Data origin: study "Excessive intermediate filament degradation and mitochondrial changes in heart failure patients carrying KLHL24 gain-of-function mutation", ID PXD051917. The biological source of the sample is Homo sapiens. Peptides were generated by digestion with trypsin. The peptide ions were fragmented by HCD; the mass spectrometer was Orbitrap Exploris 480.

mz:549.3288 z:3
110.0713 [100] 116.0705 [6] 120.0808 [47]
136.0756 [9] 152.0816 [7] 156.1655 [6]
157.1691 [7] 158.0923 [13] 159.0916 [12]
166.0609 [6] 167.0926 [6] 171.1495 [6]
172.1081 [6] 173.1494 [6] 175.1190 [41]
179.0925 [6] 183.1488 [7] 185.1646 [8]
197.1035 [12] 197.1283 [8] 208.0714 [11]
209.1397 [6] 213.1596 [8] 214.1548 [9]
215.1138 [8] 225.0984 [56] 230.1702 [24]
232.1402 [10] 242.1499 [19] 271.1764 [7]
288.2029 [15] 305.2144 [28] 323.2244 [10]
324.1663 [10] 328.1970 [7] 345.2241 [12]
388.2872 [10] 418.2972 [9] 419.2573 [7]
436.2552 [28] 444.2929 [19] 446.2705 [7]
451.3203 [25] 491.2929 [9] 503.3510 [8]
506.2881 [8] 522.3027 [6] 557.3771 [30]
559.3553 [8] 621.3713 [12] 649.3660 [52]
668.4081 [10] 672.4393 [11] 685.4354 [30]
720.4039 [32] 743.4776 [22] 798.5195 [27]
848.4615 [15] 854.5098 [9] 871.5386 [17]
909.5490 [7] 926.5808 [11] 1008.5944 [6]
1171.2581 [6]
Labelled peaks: 175.1190 [y(1) +R], 232.1402 [y(2) +G], 345.2241 [y(3) +L], 444.2929 [y(4) +V], 557.3771 [y(5) +L], 685.4354 [y(6) +Q], 798.5195 [y(7) +L], 926.5808 [y(8) +Q], 436.2552 [b(1) +(+304.21)-M], 649.3660 [b(3) +NV], 720.4039 [b(4) +A], 848.4615 [b(5) +Q], 158.0923 [y(1)-NH3], 215.1138 [y(2)-NH3], 328.1970 [y(3)-NH3], 668.4081 [y(6)-NH3], 909.5490 [y(8)-NH3], 522.3027 [a(2)], 621.3713 [a(3)], 305.2144 [tag ion]
Leading candidate: (+304.21)-MNVAQLQLVLGR, probability 0.99
Modifications: a TMTpro tag on the N-terminus
Error: -1.5 ppm
Bond coverage: 10 of 11
Source protein: G-protein-signaling modulator 1 (GPSM1, Q86YR5)
Species: Homo sapiens
Measured neutral mass: 1644.965 Da
Order taken from the database: N2-V3